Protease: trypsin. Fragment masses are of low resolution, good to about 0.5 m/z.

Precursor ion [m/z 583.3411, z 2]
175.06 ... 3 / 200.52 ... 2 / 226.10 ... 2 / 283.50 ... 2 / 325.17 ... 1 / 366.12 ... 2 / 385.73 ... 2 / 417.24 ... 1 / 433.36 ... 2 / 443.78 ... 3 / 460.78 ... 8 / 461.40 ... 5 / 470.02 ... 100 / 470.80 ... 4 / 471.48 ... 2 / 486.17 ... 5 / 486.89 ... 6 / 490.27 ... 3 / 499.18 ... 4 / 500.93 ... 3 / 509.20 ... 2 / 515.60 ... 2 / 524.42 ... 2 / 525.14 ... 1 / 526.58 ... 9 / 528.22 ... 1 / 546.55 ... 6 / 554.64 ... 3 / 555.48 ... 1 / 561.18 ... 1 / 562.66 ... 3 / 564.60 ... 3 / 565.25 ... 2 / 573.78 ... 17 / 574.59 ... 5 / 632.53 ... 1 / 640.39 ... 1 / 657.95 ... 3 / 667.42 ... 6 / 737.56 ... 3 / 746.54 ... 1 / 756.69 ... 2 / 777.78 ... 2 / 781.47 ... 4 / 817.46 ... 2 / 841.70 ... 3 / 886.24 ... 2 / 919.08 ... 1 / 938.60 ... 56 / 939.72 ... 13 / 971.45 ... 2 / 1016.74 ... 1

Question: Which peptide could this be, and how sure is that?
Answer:
- NLPQTLNPLR	0.99

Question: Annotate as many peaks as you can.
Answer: y1 175.06, y8^2 470.02, y4 499.18, y9^2 526.58, b6 667.42, b7 781.47, y7 841.70, y8 938.60, y8+i 939.72

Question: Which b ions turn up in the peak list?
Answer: b6 and b7.